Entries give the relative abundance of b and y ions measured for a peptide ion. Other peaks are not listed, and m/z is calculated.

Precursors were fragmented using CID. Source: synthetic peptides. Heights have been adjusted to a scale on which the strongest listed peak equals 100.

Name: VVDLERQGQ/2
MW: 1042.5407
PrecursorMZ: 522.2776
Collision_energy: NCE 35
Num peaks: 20
199.144 27 b2
204.098 7 y2
244.632 2 y4++
314.171 29 b3
332.156 7 y3
356.703 11 b6++
365.696 5 y6++
420.732 4 b7++
423.209 12 y7++
427.255 25 b4
449.243 7 b8++
472.743 14 y8++
488.258 20 y4
556.298 12 b5
617.300 25 y5
712.399 12 b6
730.384 18 y6
840.457 20 b7
845.411 100 y7
897.479 18 b8

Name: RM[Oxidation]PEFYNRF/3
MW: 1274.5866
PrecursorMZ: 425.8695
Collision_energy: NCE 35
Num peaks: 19
166.086 32 y1
201.102 2 b3++
218.619 2 y3++
265.623 84 b4++
300.150 64 y4++
304.144 40 b2
322.187 10 y2
339.157 56 b5++
373.685 53 y5++
401.197 1 b3
436.230 72 y3
438.206 2 y6++
477.711 9 b7++
486.732 5 y7++
530.239 74 b4
555.761 49 b8++
599.294 100 y4
677.308 37 b5
746.362 58 y5

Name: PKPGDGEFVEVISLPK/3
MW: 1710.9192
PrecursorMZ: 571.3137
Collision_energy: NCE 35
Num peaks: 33
226.155 22 b2
244.166 17 y2
248.132 1 b5++
279.186 2 y5++
328.721 3 y6++
341.164 5 b7++
357.250 11 y3
393.242 2 y7++
414.698 14 b8++
442.776 9 y8++
444.282 39 y4
464.232 26 b9++
495.256 6 b5
516.310 6 y9++
528.753 57 b10++
552.278 2 b6
557.366 61 y5
578.288 7 b11++
634.830 13 b12++
656.434 60 y6
678.346 11 b13++
681.320 16 b7
734.888 15 b14++
743.893 58 y14++
783.414 2 b15++
785.477 100 y7
807.940 2 y15++
828.389 23 b8
884.545 18 y8
927.457 16 b9
1031.614 4 y9
1056.500 7 b10
1155.568 2 b11

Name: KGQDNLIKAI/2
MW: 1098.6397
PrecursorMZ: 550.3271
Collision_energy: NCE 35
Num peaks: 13
203.139 7 y2
314.182 2 b3
331.234 18 y3
429.209 13 b4
444.318 4 y4
449.261 6 b8++
484.780 100 b9++
656.336 10 b6
671.445 12 y6
769.420 78 b7
786.472 10 y7
897.515 28 b8
971.552 11 y9

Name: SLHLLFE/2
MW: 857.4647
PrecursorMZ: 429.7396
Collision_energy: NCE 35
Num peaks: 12
148.060 42 y1
201.123 2 b2
295.129 63 y2
338.182 7 b3
356.213 13 b6++
386.224 2 y6++
408.213 14 y3
451.266 10 b4
521.297 3 y4
564.350 63 b5
658.356 4 y5
711.419 100 b6

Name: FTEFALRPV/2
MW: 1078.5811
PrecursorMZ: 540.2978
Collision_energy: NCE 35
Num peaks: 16
215.139 48 y2
249.123 9 b2
371.240 25 y3
378.166 6 b3
416.240 3 y7++
433.232 10 b7++
481.758 5 b8++
484.324 29 y4
525.234 7 b4
555.361 23 y5
596.271 10 b5
702.430 26 y6
709.356 14 b6
831.472 29 y7
865.457 100 b7
932.520 2 y8

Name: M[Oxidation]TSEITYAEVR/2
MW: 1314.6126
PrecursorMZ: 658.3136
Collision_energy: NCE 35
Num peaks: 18
249.090 21 b2
274.187 15 y2
336.122 3 b3
403.230 18 y3
465.165 15 b4
474.267 36 y4
578.249 25 b5
637.330 39 y5
679.297 8 b6
738.378 100 y6
842.360 8 b7
851.462 51 y7
913.397 8 b8
980.505 31 y8
1042.440 7 b9
1067.537 47 y9
1141.508 5 b10
1168.584 3 y10

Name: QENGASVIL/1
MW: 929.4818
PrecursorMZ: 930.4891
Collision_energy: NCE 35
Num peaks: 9
372.151 4 b3
429.173 6 b4
431.286 1 y4
500.210 12 b5
559.345 2 y6
587.242 10 b6
673.388 11 y7
686.310 54 b7
799.394 100 b8

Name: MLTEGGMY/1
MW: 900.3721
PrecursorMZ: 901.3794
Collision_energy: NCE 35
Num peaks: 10
313.122 2 y2
346.180 4 b3
427.165 4 y4
475.222 12 b4
532.244 8 b5
556.207 18 y5
589.265 60 b6
657.255 56 y6
720.305 100 b7
770.339 4 y7

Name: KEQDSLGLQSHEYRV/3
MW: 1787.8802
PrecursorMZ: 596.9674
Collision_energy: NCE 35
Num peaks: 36
258.145 4 b2
274.187 3 y2
351.177 3 b6++
352.180 12 y5++
379.688 1 b7++
386.203 5 b3
395.696 11 y6++
436.230 3 b8++
437.251 33 y3
459.725 6 y7++
500.259 4 b9++
501.230 15 b4
516.267 8 y8++
543.775 9 b10++
544.778 26 y9++
566.293 33 y4
588.262 23 b5
601.320 2 y10++
612.304 6 b11++
644.836 49 y11++
676.826 22 b12++
701.346 7 b6
702.349 24 y12++
703.352 31 y5
758.368 51 b7
766.379 36 y13++
790.384 41 y6
830.900 100 y14++
836.408 9 b14++
871.452 13 b8
918.443 16 y7
999.511 5 b9
1031.527 2 y8
1086.543 3 b10
1088.548 9 y9
1201.632 1 y10